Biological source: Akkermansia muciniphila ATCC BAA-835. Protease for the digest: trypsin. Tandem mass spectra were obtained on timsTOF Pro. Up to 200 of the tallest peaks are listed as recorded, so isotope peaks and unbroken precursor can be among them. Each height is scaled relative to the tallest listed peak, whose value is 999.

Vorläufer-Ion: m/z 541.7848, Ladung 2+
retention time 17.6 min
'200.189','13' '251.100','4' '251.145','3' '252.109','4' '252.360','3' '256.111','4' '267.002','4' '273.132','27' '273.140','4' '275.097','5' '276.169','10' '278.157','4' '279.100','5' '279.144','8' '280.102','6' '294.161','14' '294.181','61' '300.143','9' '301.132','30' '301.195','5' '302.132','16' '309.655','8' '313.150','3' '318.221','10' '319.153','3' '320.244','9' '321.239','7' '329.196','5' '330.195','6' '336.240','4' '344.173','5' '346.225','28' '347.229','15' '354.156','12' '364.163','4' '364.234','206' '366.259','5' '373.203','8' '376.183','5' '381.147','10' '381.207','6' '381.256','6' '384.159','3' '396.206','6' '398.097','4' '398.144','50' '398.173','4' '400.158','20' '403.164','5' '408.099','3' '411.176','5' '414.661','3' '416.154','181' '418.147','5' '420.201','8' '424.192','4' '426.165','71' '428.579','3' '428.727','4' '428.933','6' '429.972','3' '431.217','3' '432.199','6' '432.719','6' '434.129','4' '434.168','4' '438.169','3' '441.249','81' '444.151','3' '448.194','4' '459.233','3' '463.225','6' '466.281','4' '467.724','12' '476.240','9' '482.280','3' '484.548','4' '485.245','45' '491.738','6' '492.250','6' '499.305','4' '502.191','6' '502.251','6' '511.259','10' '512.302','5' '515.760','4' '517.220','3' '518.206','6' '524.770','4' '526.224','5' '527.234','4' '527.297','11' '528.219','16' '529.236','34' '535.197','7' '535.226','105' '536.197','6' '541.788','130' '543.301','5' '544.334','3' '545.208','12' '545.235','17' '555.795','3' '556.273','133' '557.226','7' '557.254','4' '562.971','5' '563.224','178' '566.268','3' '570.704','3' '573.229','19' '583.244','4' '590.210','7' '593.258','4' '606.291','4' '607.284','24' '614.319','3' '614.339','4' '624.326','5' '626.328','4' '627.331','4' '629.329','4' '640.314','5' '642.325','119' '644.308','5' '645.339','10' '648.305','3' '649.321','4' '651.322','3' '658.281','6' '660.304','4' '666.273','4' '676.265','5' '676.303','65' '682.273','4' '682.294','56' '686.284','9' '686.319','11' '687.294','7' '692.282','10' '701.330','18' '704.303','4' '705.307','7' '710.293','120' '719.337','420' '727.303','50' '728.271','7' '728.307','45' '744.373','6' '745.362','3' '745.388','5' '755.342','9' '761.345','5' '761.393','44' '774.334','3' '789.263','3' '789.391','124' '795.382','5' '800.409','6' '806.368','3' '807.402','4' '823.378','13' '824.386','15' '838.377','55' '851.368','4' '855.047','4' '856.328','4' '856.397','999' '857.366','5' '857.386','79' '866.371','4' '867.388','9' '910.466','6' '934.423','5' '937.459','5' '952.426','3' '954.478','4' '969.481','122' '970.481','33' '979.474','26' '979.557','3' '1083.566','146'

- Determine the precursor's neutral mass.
  Neutral mass = 2 × (m/z − 1.00728) = 1081.555 Da.

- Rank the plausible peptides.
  {"LIHYDFFK": 0.99}

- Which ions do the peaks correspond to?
  251.100 = internal YD-CO | 276.169 = y2-H2O | 279.100 = internal YD | 294.181 = y2 | 336.240 = a3 | 346.225 = b3-H2O | 347.229 = b3-H2O iso1 | 364.234 = b3 | 416.154 = internal HYD | 426.165 = internal YDF | 441.249 = y3 | 476.240 = y7-H2O++ | 485.245 = y7++ | 499.305 = a4 | 527.297 = b4 | 529.236 = internal IHYD | 541.788 = precursor++ | 556.273 = y4 | 563.224 = internal HYDF | 573.229 = internal YDFF | 642.325 = b5 | 701.330 = y5-H2O | 719.337 = y5 | 761.393 = a6 | 789.391 = b6 | 856.397 = y6 | 969.481 = y7 | 970.481 = y7 iso1

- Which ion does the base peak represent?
  m/z 856.397 = y6; the last 6 residues (HYDFFK), charge 1+.

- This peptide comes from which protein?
  Glycoside hydrolase family 57 (Amuc_1868, B2UN71), residues 16 to 23.

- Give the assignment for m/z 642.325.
  For m/z 642.325, the assignment is b5: the first 5 residues (LIHYD), charge 1+.